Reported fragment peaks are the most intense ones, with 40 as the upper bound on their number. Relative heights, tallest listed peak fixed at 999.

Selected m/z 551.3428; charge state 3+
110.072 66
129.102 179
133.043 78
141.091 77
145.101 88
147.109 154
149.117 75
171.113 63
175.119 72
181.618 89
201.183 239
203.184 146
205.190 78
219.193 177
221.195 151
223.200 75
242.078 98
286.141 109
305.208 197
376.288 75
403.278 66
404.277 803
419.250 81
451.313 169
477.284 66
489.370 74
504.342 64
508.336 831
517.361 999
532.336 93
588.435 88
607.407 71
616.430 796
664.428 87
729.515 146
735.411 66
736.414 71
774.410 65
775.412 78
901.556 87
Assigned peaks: 451.313 = y1 +K(itraq8), 508.336 = y2 +G, 607.407 = y3 +V, 664.428 = y4 +G, 404.277 = b1 +(itraq8)-V, 517.361 = b2 +L, 616.430 = b3 +V, 729.515 = b4 +L, 901.556 = b6 +GD, 376.288 = a1, 489.370 = a2, 588.435 = a3, 171.113 = LG internal, 305.208 = intact tag
Assignment: (itraq8)-VLVLGDSGVGK(itraq8), high, 98%
PTMs: an iTRAQ 8-plex tag on the N-terminus and an iTRAQ 8-plex tag on K11; Chemical formula: C60[13C]14H130N18[15N]2O21; Matched intensity: 63%; Protein: Rab-like protein 3 (RABL3, A0A8C2NIN1); Residues: 9-19; Species: Capra hircus; Measured neutral mass: 1651.007 Da; Order not shown by the fragments: G5-D6

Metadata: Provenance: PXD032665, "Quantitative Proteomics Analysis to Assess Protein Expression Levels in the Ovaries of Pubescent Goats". organism=Capra hircus. Sample conditions: strain: Anhui white goat; material: ovary; itraq mix: prepubertal and pubertal ovaries. Enzyme: trypsin. Instrument for these spectra: Q Exactive HF.